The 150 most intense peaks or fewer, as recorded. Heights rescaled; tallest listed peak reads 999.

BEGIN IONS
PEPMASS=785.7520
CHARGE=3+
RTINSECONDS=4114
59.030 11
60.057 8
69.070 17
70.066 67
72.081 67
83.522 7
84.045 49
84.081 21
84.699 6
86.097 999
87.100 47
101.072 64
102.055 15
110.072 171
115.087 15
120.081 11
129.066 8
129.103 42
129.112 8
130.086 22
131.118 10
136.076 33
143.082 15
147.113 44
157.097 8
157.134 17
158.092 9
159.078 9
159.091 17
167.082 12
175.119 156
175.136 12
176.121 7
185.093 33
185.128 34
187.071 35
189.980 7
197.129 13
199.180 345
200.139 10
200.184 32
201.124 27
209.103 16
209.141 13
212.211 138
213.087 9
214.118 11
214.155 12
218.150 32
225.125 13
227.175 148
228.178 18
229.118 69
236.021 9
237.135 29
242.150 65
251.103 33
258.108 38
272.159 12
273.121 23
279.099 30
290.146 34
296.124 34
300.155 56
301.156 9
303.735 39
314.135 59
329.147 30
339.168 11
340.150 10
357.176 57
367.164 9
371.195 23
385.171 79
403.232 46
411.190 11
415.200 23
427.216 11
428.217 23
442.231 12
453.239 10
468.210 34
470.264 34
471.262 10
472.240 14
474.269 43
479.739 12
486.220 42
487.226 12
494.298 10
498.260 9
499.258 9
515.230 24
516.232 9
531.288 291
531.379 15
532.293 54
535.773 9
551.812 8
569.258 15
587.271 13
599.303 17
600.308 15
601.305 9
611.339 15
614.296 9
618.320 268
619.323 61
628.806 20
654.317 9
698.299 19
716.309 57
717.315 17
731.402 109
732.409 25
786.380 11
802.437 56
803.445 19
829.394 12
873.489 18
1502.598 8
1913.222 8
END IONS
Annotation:
70.07,immonium P
84.05,immonium E-H2O
86.10,immonium L/I
87.10,immonium L/I iso1
101.07,immonium Q
102.06,immonium E
115.09,internal-AA-CO
129.07,internal-GA
129.11,immonium R
143.08,internal-AA
157.10,internal-PS-CO
157.13,internal-AL-CO
158.09,y1-NH3
159.08,internal-DA-CO
167.08,internal-PS-H2O
175.12,y1
176.12,y1 iso1
185.09,internal-PS
185.13,internal-AL
187.07,internal-DA
199.18,a2
200.18,a2 iso1
201.12,internal-LS
214.12,internal-AAA
214.16,internal-LQ-CO
227.18,b2
228.18,b2 iso1
229.12,internal-ID
242.15,internal-LQ
258.11,internal-DAA
272.16,internal-ALS
273.12,y2-NH3
290.15,y2
296.12,internal-PSE-H2O
300.16,internal-IDA
301.16,internal-IDA iso1
314.14,internal-PSE
329.15,internal-DAAA
357.18,internal-QID
371.20,internal-ELQ
385.17,internal-PSEA
403.23,y3
427.22,internal-IPSE
428.22,internal-QIDA
470.26,internal-LQID
472.24,internal-TELQ
474.27,y4
486.22,internal-PSEAT
487.23,internal-PSEAT iso1
531.29,y5
532.29,y5 iso1
587.27,internal-PSEATT
611.34,b6
618.32,y6
619.32,y6 iso1
731.40,y7
732.41,y7 iso1
802.44,y8
803.45,y8 iso1
ID: LIPSEATTELQIDAAALSGAIDR
How sure: very strong
PTMs: none; Explained intensity: 74%; Cleavages seen: 10 of 22; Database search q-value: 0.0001; Source protein: Beta sliding clamp (dnaN, A0A3F3HG34); Protein positions: 253-275; Species: Fructobacillus tropaeoli

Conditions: The sample was sourced from Fructobacillus tropaeoli. The proteins were cleaved with trypsin. Fragment spectra were generated by HCD and measured on Q Exactive HF.